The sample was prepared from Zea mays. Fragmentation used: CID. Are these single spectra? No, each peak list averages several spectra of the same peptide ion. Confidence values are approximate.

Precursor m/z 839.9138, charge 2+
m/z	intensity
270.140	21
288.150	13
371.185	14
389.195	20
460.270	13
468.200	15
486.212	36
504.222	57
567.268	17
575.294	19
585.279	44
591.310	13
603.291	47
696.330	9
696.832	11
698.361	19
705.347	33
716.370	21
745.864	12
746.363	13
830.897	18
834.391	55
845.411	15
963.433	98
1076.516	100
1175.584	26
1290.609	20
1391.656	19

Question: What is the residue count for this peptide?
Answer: Its length is 15 residues.

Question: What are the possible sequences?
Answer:
* STVTDVLEENMEAIK (high)

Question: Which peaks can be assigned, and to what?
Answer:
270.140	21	b3-H2O+
288.150	13	b3+
371.185	14	b4-H2O+
389.195	20	b4+
460.270	13	y4+
468.200	15	?
486.212	36	b5-H2O+
504.222	57	b5+
567.268	17	?
575.294	19	a6+
585.279	44	b6-H2O+
591.310	13	y5+
603.291	47	b6+
696.330	9	y12++
696.832	11	y12++ iso1
698.361	19	b7-H2O+
705.347	33	y6+
716.370	21	b7+
745.864	12	y13++
746.363	13	y13++ iso1
830.897	18	precursor-H2O++
834.391	55	y7+
845.411	15	b8+
963.433	98	y8+
1076.516	100	y9+
1175.584	26	y10+
1290.609	20	y11+
1391.656	19	y12+

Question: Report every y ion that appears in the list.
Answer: y4, y5, y6, y7, y8, y9, y10, y11, y12 and y13.

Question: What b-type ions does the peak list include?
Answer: b3, b4, b5, b6, b7 and b8.